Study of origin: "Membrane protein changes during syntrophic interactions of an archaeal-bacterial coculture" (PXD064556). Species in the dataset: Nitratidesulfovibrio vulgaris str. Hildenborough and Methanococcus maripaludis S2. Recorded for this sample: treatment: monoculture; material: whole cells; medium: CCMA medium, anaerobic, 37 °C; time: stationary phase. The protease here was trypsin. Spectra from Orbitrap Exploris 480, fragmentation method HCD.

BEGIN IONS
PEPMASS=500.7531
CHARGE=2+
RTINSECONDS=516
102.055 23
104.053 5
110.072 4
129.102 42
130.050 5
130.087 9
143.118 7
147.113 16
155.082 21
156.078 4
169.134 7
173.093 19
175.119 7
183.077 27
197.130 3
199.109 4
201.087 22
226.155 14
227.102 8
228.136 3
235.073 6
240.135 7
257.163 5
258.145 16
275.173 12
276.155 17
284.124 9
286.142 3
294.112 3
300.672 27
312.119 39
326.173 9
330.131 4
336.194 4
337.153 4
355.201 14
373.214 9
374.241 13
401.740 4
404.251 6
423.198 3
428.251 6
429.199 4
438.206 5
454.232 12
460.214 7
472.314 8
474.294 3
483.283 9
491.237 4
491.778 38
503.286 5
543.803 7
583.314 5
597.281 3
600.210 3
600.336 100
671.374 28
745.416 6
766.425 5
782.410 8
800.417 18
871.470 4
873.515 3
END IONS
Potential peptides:
#1 EAEAPEVQK (99%)
Chemical formula: C42H69N11O17 | Share of listed intensity explained: 63% | From protein: NYN domain-containing protein (MMP1050, Q6LYE1) | Residues: 181-189 | Species: Methanococcus maripaludis | Measured neutral mass: 999.492 Da
Ion assignments:
- y1, 147.113
- y2, 275.173
- y3, 374.241
- y4, 503.286
- y5, 600.336
- y5^2, 300.672
- y6, 671.374
- y6^2, 336.194
- y7, 800.417
- b2, 201.087
- b3, 330.131
- y1-H2O, 129.102
- y1-NH3, 130.087
- y2-H2O, 257.163
- y2-NH3, 258.145
- y5-NH3, 583.314
- y7-H2O, 782.410
- b2-H2O, 183.077
- b3-H2O, 312.119
- a1, 102.055
- a2, 173.093
- int(PE-CO), 199.109
- int(PE), 227.102
- int(VQ), 228.136
- int(PEV), 326.173
- int(PEVQ), 454.232